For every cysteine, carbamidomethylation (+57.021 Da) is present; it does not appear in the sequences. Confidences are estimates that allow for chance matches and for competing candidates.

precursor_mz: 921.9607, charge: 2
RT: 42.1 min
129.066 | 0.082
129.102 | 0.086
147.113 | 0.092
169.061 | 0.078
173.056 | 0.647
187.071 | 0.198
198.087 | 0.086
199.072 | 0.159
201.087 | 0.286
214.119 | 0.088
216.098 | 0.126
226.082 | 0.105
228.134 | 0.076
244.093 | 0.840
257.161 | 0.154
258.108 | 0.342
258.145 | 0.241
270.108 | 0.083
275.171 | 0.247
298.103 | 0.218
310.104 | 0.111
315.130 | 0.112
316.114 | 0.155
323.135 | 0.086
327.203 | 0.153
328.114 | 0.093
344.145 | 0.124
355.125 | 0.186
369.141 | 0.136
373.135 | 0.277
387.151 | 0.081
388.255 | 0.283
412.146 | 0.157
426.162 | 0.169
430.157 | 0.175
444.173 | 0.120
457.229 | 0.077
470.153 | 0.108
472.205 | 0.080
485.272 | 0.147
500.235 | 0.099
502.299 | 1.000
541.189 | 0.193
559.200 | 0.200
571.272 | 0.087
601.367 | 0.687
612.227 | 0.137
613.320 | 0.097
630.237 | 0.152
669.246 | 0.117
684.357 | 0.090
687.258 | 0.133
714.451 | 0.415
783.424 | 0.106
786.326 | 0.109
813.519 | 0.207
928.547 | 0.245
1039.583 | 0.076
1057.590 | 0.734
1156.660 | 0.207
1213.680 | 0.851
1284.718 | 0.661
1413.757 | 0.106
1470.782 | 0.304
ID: no peptide assigned

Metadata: Cleaved with trypsin. MS instrument: Q Exactive | fragmentation: HCD.